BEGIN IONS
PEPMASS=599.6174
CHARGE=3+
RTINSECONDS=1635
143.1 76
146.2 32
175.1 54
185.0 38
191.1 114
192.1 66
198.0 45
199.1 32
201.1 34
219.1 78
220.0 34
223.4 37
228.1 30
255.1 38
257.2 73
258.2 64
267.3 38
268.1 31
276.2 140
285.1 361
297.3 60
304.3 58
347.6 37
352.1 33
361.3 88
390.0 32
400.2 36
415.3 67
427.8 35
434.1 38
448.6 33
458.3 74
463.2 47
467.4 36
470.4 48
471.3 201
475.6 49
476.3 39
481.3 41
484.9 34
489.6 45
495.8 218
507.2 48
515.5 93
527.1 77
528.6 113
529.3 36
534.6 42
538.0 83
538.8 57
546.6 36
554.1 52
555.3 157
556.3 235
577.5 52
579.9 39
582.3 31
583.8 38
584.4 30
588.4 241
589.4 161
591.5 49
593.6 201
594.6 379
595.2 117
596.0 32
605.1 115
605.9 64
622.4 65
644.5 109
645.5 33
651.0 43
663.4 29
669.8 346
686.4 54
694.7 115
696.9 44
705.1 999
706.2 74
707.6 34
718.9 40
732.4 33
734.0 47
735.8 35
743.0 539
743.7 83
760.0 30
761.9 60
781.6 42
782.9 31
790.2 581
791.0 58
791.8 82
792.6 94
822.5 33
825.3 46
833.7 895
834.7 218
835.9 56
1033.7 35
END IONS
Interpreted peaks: 175.1 y1 | 304.3 y2 | 361.3 y3 | 458.3 y4 | 515.5 y5 | 644.5 y6 | 555.3 y10^2 | 605.1 y11^2 | 669.8 y12^2 | 705.1 y13^2 | 790.2 y15^2 | 833.7 y16^2 | 556.3 y16^3 | 219.1 b2 | 276.2 b3 | 718.9 b14^2 | 191.1 a2 | 645.5 y6+i
ID: MSGLAEVGRHDEGPGER
Confidence: 99%
PTMs: none
Formula: C72H117N25O27S
Monoisotopic mass: 1795.8271 Da
Precursor mass error: +1.8 ppm
Share of listed intensity explained: 41%
Backbone bonds with an ion: 13 of 16
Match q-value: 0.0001

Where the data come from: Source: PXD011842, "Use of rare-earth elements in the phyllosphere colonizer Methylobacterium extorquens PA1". Taxon: Methylorubrum extorquens PA1. Sample conditions: strain: PA1; material: bacterial cells. Digest: trypsin. Instrument: Orbitrap Fusion (fragmentation by HCD). Fragment masses are of low resolution, good to about 0.5 m/z.